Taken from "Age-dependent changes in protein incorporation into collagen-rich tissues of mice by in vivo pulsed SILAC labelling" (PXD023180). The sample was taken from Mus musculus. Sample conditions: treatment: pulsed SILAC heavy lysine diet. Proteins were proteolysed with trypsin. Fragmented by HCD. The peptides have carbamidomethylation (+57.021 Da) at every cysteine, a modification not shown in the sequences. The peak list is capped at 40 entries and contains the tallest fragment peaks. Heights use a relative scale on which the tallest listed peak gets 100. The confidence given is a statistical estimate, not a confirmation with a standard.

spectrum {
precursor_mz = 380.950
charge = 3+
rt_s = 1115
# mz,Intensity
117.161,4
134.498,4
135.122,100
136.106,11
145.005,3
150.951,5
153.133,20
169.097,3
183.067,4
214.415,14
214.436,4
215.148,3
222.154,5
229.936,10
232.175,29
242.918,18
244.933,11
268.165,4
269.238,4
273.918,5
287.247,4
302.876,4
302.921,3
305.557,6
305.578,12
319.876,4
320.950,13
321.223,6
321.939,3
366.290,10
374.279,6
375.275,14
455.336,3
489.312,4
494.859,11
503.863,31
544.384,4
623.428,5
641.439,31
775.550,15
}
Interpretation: K[+6.0201]PK[+6.0201]K[+6.0201]PAVSK[+6.0201]K[+6.0201]
Match probability: 99%
Modified residues: a heavy SILAC label on K1, a heavy SILAC label on K3, a heavy SILAC label on K4, a heavy SILAC label on K9 and a heavy SILAC label on K10 | Chemical formula: C21[13C]30H95N15O12 | Calculated mass: 1139.8291 Da | Intensity explained: 72% | Backbone bonds with an ion: 8 of 9 | Taxon: Mus musculus | Neutral mass: 1139.828 Da | Stretches of unproven order: A6-V7
Fragment assignments: {"y1": 153.133, "y2": 287.247, "y3": 374.279, "y5": 544.384, "y6": 641.439, "y6(2+)": 321.223, "y7": 775.550, "y8(2+)": 455.336, "y9(2+)": 503.863, "b2": 232.175, "b3": 366.290, "b9(2+)": 494.859, "y1-H2O": 135.122, "y1-NH3": 136.106, "y2-H2O": 269.238, "y6-H2O": 623.428, "b2-NH3": 215.148, "precursor-NH3(3+)": 375.275, "int PA": 169.097, "int SK[+6.0201]": 222.154, "int PAV": 268.165, "int PAVSK[+6.0201]": 489.312}